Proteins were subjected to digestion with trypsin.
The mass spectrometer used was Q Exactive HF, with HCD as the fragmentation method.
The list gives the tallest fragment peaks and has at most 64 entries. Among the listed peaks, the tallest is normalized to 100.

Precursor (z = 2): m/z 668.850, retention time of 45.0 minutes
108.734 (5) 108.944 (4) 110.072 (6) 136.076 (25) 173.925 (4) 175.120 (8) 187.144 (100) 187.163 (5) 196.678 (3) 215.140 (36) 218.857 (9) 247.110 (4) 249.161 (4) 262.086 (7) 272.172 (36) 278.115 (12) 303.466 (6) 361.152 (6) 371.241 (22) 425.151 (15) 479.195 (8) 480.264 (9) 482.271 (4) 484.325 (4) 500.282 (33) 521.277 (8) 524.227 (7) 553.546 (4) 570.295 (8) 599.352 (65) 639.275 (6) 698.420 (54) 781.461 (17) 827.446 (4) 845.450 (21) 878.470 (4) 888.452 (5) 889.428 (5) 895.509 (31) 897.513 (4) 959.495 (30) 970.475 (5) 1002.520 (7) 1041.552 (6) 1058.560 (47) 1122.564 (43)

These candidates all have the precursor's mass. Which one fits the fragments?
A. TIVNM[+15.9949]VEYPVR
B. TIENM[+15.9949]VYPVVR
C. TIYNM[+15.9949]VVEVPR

It is C, TIYNM[+15.9949]VVEVPR. Tally of matched b and y ions: 4 for A, 3 for B and 11 for C.

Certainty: 99%
Peak identities: 187.144 [a_2] | 599.352 [y_5] | 698.420 [y_6] | 1058.560 [y_9-64] | 1122.564 [y_9] | 215.140 [b_2] | 272.172 [y_2] | 500.282 [y_4] | 959.495 [y_8] | 136.076 [immonium Y] | 371.241 [y_3] | 845.450 [y_7] | 781.461 [y_7-64] | 425.151 [int. YNM[+15.9949]] | 278.115 [int. YN] | 175.120 [y_1] | 262.086 [int. NM[+15.9949]] | 639.275 [b_5] | 361.152 [int. NM[+15.9949]V] | 827.446 [y_7-18] | 482.271 [y_4-18] | 247.110 [int. M[+15.9949]V]